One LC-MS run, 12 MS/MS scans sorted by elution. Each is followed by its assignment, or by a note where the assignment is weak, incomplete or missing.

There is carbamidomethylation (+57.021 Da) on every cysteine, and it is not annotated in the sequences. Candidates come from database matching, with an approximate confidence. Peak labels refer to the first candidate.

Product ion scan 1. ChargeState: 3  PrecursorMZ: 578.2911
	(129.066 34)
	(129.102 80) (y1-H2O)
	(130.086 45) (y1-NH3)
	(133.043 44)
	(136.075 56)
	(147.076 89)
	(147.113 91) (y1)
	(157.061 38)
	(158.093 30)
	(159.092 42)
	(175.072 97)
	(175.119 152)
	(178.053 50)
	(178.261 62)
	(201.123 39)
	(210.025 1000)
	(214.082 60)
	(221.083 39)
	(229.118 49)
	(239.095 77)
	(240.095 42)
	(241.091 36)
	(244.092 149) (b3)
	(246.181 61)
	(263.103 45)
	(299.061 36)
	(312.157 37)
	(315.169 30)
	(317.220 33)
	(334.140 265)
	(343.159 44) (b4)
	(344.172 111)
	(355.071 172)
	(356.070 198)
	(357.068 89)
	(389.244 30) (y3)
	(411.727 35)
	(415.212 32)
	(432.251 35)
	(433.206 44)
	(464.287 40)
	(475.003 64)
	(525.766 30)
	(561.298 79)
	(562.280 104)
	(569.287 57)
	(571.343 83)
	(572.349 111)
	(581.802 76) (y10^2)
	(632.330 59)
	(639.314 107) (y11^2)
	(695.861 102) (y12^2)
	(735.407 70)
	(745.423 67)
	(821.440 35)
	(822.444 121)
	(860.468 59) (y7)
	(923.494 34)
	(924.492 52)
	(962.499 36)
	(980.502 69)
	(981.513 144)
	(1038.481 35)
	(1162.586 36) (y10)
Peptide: GGEVLDSSQDDIKLEK (0.90)

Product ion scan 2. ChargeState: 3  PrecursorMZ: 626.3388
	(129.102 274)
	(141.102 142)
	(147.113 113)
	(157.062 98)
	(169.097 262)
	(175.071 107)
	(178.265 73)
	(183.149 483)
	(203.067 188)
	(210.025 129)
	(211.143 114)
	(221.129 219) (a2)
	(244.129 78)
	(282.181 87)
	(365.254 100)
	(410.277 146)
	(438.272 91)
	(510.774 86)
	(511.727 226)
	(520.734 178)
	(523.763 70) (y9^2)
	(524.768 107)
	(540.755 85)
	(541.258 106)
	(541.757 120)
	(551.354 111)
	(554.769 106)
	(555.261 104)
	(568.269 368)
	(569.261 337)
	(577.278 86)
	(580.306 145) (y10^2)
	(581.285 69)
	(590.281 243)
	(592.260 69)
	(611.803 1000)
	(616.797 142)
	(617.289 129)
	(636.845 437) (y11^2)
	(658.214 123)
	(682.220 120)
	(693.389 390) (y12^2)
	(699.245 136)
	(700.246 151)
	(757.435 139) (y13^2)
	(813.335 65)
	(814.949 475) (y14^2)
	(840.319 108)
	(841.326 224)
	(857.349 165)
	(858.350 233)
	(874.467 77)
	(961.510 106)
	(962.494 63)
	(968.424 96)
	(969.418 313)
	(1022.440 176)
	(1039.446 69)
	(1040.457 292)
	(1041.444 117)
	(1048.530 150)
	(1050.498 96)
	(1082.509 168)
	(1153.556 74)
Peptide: TFDKILIANRGEIACR (0.90)

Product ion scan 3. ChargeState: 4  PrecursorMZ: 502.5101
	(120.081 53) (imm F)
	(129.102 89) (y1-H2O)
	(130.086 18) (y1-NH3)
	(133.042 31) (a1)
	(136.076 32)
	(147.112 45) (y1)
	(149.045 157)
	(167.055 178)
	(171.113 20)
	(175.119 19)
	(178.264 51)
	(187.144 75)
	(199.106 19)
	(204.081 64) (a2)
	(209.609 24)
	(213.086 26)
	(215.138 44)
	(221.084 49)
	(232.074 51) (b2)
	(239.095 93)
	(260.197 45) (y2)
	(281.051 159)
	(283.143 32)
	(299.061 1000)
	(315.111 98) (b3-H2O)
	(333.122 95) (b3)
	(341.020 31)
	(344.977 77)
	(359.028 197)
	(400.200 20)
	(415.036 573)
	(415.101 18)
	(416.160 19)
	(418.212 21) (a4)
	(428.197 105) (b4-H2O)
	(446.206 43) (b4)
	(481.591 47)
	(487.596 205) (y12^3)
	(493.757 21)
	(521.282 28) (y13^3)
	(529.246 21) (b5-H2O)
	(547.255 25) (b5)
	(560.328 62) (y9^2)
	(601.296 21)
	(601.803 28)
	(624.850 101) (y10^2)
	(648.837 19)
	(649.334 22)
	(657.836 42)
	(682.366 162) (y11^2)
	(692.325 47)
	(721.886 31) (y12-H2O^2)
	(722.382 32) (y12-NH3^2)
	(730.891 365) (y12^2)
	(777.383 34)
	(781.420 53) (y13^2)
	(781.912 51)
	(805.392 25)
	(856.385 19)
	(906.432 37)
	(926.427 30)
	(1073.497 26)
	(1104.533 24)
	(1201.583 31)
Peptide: CATITPDEARVEEFKLK (0.99)

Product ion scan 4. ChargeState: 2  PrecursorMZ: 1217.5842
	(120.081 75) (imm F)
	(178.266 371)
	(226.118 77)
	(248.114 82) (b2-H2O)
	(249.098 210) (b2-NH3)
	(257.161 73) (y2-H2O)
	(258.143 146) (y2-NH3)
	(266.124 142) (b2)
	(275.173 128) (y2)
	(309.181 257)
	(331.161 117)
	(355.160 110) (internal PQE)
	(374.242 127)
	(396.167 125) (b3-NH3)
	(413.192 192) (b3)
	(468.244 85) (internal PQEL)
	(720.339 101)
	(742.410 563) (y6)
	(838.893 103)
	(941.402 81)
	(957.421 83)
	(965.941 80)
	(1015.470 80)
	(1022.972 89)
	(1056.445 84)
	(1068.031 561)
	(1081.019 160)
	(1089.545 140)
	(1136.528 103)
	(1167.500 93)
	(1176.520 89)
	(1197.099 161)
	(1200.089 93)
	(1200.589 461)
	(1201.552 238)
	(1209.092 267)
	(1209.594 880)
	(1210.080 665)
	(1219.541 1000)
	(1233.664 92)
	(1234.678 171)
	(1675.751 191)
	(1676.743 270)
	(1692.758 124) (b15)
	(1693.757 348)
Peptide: QHFISFDSDRSGTVDPQELQK (0.60)

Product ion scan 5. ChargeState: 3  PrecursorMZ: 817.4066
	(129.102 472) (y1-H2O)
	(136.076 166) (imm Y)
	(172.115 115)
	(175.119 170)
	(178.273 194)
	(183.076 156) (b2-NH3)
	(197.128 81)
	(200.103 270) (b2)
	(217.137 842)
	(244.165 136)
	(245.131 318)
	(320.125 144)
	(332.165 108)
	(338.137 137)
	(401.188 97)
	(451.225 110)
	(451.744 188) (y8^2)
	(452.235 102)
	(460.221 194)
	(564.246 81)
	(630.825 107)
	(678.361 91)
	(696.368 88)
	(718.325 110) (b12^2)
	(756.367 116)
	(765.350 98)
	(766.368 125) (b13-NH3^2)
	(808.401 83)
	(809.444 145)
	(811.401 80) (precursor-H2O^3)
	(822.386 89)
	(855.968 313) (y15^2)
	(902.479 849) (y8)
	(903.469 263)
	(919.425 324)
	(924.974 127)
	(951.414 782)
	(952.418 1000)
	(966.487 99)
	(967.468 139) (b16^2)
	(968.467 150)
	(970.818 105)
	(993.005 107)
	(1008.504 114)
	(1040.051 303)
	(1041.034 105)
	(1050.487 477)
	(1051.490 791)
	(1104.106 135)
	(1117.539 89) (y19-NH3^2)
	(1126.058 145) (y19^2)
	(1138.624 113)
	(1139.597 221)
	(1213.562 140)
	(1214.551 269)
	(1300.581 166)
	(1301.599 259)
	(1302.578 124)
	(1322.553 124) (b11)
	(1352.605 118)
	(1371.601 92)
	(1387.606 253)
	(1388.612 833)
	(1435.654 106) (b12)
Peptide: AQFDYDPQKDNLIPCKEAGLK (0.90)
Apparently also in the isolation window: MISSYVGENAEFER (2+, m/z 816.37): 175.119 (y1), 245.131 (b2), 332.165 (b3), 765.350 (y6), 951.414 (y8), 1050.487 (y9), 1300.581 (y11)

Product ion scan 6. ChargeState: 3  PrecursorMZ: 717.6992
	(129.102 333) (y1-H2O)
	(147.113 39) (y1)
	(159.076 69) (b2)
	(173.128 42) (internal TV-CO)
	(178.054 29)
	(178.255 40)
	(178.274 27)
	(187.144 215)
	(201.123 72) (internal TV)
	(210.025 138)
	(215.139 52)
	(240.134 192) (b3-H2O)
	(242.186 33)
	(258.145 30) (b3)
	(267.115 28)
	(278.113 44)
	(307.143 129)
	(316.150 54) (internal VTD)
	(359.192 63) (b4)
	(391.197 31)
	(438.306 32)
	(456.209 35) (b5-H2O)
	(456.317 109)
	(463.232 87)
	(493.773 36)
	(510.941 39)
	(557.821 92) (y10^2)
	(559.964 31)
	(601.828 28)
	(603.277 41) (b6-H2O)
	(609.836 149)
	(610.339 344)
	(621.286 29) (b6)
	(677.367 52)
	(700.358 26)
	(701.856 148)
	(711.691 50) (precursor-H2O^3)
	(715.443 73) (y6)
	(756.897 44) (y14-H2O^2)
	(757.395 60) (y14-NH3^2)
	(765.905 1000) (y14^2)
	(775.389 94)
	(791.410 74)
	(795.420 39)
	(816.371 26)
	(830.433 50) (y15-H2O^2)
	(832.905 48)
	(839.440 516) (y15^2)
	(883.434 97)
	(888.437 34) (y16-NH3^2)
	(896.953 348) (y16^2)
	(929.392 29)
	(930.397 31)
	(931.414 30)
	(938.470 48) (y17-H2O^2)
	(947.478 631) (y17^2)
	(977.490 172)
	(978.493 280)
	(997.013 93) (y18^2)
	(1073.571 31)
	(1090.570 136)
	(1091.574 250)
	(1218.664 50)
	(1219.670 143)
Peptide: GTVTDFPGFDGRADAEVLRK (0.90)

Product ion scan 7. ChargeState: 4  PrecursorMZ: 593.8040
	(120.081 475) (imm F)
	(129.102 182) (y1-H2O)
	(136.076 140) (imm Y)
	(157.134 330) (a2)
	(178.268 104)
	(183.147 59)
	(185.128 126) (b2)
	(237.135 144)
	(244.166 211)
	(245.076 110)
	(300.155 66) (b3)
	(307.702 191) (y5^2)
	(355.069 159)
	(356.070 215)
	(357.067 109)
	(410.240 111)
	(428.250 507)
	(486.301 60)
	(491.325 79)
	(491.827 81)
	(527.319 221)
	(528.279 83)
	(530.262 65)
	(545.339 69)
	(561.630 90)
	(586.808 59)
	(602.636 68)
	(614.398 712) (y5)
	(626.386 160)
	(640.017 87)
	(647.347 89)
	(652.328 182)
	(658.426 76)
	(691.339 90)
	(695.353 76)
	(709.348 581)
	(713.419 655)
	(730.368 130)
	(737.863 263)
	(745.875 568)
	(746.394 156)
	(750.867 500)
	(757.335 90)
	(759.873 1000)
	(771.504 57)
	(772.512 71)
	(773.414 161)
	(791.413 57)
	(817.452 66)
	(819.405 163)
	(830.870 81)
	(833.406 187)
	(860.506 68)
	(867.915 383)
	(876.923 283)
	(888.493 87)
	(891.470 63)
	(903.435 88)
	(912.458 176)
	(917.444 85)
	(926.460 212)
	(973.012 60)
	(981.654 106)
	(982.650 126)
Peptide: ALDEYYDKHFTEFVPLRTK (0.60)

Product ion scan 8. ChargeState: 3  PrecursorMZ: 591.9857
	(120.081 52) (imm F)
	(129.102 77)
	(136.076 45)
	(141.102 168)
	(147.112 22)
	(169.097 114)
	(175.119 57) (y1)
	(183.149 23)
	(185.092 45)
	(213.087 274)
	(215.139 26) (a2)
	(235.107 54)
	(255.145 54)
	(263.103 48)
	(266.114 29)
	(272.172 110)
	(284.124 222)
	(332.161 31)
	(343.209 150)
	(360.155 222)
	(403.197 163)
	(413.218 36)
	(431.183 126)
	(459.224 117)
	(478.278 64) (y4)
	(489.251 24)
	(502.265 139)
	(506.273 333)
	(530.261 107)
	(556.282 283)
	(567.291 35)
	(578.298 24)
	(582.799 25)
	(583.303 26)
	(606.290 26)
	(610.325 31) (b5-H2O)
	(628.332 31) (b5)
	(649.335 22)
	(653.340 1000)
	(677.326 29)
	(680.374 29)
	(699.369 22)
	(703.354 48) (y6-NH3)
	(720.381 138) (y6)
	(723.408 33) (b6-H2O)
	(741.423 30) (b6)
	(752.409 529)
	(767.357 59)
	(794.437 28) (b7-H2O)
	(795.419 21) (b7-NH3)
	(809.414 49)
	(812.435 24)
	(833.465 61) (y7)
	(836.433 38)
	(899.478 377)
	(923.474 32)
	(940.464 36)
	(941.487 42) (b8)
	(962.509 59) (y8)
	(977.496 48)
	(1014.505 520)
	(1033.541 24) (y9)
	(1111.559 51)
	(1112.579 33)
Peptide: ELKEQLAELQNGFVR (0.90)
Apparently also in the isolation window: APDFVFYAPR (2+, m/z 591.80): 169.097 (b2), 272.172 (y2), 284.124 (b3), 343.209 (y3), 506.273 (y4), 530.261 (b5), 653.340 (y5), 752.409 (y6), 899.478 (y7), 1014.505 (y8), 1111.559 (y9)

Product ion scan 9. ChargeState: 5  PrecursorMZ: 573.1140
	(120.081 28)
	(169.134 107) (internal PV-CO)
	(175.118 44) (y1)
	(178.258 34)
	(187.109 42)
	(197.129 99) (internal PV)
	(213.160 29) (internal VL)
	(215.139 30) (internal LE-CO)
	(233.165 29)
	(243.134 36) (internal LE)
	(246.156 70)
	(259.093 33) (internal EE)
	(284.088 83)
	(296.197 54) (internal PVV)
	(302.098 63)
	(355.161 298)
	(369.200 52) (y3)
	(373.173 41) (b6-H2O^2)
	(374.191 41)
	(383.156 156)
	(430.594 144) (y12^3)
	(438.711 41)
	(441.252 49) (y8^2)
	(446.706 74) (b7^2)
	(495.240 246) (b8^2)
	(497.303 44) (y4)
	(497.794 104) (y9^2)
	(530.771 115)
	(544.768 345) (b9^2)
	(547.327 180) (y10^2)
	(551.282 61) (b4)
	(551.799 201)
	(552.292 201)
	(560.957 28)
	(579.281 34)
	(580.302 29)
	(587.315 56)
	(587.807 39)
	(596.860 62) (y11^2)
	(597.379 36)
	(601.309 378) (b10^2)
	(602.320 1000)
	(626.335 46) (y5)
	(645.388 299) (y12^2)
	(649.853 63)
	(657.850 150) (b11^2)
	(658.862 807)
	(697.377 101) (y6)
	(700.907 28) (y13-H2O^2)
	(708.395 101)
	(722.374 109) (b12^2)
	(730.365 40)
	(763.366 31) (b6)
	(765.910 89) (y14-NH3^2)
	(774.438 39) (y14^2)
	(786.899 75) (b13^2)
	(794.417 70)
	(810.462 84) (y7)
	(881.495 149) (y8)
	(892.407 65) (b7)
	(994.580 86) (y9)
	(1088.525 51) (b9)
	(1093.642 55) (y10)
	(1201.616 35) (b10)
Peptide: AWRHPDEPVLLEEPVVLALAEKHGR (0.99)

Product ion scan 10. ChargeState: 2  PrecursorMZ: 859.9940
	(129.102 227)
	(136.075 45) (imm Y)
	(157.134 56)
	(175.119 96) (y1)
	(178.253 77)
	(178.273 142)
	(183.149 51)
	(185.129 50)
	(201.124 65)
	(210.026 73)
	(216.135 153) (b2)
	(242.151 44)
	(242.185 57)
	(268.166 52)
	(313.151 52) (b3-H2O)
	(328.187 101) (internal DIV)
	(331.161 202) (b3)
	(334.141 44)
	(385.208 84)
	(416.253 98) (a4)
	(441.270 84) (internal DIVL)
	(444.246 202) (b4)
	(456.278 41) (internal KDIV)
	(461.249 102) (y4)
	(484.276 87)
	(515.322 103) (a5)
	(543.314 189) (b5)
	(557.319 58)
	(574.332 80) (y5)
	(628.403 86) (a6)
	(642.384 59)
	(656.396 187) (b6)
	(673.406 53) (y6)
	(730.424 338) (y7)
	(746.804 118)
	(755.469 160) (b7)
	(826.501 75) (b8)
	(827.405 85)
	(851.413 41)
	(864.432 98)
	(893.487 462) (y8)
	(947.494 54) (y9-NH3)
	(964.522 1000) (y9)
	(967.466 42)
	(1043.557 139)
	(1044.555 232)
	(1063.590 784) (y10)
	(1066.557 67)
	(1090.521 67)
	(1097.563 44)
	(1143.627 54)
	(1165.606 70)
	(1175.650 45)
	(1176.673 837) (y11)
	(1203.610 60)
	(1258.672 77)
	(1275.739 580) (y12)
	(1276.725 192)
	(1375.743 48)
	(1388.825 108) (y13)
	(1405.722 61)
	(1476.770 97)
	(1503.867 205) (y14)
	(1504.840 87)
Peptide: SKDIVLVAYGVLGTQR (0.99)

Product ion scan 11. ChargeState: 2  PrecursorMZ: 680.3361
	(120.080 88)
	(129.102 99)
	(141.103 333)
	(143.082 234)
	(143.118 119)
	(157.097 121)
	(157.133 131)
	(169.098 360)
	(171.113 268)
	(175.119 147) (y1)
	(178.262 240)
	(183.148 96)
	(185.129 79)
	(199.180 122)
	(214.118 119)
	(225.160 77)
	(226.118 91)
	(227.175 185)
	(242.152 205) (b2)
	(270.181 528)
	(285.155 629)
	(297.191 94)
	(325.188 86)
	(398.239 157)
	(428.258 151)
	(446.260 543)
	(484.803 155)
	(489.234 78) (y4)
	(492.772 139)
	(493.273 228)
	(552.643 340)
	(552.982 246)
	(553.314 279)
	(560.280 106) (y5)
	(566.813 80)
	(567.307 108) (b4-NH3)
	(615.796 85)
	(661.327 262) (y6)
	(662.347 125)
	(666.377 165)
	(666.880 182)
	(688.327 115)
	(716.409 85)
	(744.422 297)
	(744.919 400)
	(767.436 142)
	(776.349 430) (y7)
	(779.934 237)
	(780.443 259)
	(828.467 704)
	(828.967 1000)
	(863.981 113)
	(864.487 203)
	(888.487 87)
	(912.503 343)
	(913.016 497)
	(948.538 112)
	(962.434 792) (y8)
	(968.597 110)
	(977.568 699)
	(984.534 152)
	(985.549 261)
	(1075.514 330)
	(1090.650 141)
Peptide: LQRWDTAGQER (0.90)

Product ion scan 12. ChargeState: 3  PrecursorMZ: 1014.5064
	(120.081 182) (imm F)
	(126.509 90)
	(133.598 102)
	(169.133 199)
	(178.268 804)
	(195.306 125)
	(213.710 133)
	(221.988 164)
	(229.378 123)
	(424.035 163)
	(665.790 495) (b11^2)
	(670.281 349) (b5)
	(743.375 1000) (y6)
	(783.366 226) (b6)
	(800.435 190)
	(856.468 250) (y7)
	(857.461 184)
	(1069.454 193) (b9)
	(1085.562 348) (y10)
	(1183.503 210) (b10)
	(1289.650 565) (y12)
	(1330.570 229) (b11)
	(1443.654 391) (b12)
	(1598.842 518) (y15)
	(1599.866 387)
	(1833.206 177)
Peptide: CHCVILNDGNFIPVLGFGTALPLECPK (0.90)

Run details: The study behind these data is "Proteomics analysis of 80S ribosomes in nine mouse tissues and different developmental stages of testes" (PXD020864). The analysed material came from Mus musculus. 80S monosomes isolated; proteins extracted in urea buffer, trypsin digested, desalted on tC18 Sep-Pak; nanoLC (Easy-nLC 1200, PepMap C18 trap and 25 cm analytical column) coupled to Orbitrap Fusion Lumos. Experimental condition: material: kidney; time: adult; extract: 80S ribosome (monosome) proteins. The protease used was trypsin. The mass spectrometer used was Orbitrap Fusion Lumos, with HCD as the fragmentation method.